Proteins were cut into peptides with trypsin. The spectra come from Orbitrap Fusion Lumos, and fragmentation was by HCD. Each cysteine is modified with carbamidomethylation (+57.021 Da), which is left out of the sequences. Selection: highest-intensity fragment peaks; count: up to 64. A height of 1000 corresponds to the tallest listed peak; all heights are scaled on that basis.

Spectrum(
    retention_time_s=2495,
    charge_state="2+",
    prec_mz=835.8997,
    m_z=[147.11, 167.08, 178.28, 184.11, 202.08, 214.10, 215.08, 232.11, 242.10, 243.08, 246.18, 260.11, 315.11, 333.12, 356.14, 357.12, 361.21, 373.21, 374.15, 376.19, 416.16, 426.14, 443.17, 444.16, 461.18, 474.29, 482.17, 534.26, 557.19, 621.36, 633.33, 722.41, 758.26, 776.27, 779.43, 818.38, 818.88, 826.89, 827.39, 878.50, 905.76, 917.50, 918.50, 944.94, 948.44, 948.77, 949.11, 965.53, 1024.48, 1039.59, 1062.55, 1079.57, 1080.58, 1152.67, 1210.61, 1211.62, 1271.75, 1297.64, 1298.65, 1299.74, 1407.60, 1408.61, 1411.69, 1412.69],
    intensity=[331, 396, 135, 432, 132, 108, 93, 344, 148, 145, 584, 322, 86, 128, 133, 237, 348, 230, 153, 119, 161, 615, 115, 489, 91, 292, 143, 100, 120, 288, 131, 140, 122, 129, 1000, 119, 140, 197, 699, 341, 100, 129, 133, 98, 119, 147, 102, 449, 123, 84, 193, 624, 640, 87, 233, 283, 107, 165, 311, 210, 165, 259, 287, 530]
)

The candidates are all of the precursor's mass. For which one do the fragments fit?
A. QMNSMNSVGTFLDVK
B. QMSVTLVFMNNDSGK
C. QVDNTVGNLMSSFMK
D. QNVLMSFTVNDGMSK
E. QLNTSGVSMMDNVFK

The answer is A, QMNSMNSVGTFLDVK. Matched b and y ions by option: 16 for A, 3 for B, 1 for C, 1 for D and 1 for E.

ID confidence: 99%
Fragment ions: 147.11 [y1] | 246.18 [y2] | 361.21 [y3] | 474.29 [y4] | 621.36 [y5] | 722.41 [y6] | 779.43 [y7] | 878.50 [y8] | 965.53 [y9] | 1079.57 [y10] | 1210.61 [y11] | 1297.64 [y12] | 1411.69 [y13] | 260.11 [b2] | 374.15 [b3] | 461.18 [b4] | 1062.55 [y10-NH3] | 242.10 [b2-H2O] | 243.08 [b2-NH3] | 356.14 [b3-H2O] | 357.12 [b3-NH3] | 443.17 [b4-H2O] | 444.16 [b4-NH3] | 776.27 [b7-NH3] | 1407.60 [b13-H2O] | 232.11 [a2] | 826.89 [precursor-H2O++] | 202.08 [NS internal] | 315.11 [MNS-H2O internal] | 333.12 [MNS internal] | 376.19 [FLD internal] | 1080.58 [y10 iso1] | 1211.62 [y11 iso1] | 1408.61 [b13-H2O iso1]